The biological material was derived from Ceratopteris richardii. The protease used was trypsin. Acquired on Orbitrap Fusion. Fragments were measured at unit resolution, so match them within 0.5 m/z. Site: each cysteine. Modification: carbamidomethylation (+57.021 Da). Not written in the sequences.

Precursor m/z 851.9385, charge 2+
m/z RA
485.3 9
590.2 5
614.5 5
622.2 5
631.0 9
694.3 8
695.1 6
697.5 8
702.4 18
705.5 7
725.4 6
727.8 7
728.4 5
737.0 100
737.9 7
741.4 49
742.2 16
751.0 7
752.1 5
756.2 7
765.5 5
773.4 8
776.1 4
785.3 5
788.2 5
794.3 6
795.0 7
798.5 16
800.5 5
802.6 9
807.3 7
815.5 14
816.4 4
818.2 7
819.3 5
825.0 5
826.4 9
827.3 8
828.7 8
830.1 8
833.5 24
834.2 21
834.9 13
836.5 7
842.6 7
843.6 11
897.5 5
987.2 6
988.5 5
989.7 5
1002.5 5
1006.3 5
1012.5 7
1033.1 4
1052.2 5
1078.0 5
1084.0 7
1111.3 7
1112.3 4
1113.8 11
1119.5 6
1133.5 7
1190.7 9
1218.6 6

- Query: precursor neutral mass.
  Mass (neutral) 1701.862 Da, computed as (m/z − 1.00728) × 2.

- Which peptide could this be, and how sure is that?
  DDPDFTWEIVKPLK
Assignment confidence: very strong
Lower-ranked matches: none

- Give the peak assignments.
  485.3 y4 | 697.5 y6 | 826.4 y7 | 1012.5 y8 | 1113.8 y9 | 631.0 y10(2+) | 737.0 y12(2+) | 590.2 b5 | 1006.3 b8 | 1119.5 b9 | 1218.6 b10 | 988.5 b8-H2O

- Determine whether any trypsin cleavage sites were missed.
  There are none.

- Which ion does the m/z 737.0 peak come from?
  That's y12(2+) at m/z 737.0, in other words the last 12 residues (PDFTWEIVKPLK), charge 2+.

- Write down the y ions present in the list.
  y4, y6, y7, y8, y9, y10 and y12.